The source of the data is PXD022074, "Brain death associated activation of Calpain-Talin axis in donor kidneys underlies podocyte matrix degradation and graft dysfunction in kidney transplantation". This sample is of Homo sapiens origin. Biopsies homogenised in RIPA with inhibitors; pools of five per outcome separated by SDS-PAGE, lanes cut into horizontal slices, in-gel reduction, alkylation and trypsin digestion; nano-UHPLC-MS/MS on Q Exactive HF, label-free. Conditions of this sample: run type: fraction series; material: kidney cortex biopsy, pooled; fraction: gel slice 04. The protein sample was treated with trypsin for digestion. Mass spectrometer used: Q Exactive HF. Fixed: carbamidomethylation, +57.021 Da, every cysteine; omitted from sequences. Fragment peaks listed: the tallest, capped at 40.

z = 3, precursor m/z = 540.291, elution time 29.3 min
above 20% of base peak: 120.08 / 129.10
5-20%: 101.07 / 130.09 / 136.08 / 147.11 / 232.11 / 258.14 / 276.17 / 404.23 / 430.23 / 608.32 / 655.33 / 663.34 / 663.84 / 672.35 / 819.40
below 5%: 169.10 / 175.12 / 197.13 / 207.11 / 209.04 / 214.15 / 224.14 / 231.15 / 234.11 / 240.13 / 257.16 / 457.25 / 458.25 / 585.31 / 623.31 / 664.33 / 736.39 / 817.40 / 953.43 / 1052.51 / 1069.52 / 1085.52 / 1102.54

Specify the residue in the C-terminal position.
K, that is, lysine.

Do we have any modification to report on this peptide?
Nope.

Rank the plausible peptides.
FKQLQDEREAVQK 99%

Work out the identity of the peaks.
101.07 (Q immonium); 120.08 (F immonium); 129.10 (y(1)-H2O); 130.09 (y(1)-NH3); 147.11 (y(1)); 257.16 (y(2)-H2O); 258.14 (y(2)-NH3); 276.17 (b(2)); 404.23 (b(3)); 430.23 (y(7)²⁺); 608.32 (y(10)²⁺); 623.31 (b(10)²⁺); 663.34 (y(11)-H2O²⁺); 663.84 (b(11)-H2O²⁺); 664.33 (b(11)-NH3²⁺); 672.35 (y(11)²⁺); 736.39 (y(12)²⁺); 1085.52 (y(9)-NH3); 1102.54 (y(9))

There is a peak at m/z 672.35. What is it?
The peak at m/z 672.35 is the ion y(11)²⁺, which here means the last 11 residues (QLQDEREAVQK), charge 2+.